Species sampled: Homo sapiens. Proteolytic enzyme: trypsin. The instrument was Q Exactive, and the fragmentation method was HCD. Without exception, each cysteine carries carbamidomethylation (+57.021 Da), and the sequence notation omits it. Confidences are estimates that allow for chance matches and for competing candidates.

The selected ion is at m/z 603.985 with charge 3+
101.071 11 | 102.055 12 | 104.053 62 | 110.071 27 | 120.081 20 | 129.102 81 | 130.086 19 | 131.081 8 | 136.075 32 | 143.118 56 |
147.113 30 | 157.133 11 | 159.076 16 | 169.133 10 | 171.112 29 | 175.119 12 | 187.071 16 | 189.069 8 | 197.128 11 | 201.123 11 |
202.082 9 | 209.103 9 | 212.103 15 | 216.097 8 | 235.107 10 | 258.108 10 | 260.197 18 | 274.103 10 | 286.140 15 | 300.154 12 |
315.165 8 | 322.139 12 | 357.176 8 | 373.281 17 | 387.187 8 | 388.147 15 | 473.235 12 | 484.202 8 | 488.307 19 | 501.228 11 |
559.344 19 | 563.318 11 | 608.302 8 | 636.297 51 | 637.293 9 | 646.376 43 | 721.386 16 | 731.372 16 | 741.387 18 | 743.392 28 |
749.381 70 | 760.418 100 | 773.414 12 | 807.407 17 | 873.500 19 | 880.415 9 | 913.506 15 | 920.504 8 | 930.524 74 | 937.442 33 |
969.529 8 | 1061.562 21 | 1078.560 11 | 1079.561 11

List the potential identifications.
ADKSAYLMGLNSADLLK, 0.99

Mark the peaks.
104.053 -> Imm-M; 129.102 -> y1-H2O+; 130.086 -> y1-NH3+; 136.075 -> Imm-Y; 143.118 -> int GL-CO; 147.113 -> y1+; 159.076 -> a2+; 171.112 -> int GL; 187.071 -> b2+; 189.069 -> int MG; 202.082 -> int NS; 235.107 -> int AY; 260.197 -> y2+; 274.103 -> int SAD; 300.154 -> int ADL; 315.165 -> b3+; 322.139 -> int SAY; 373.281 -> y3+; 387.187 -> int SADL; 388.147 -> int NSAD; 473.235 -> b5+; 488.307 -> y4+; 559.344 -> y5+; 608.302 -> a6+; 636.297 -> b6+; 646.376 -> y6+; 721.386 -> a7+; 731.372 -> b7-H2O+; 743.392 -> y7-NH3+; 749.381 -> b7+; 760.418 -> y7+; 873.500 -> y8+; 880.415 -> b8+; 930.524 -> y9+; 937.442 -> b9+; 1061.562 -> y10+

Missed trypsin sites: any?
Yes; the enzyme missed 1, after K3.

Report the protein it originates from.
Myosin-6 (MYH6, P13533), residues 382 to 398; it is shared, with other genes numbering 1.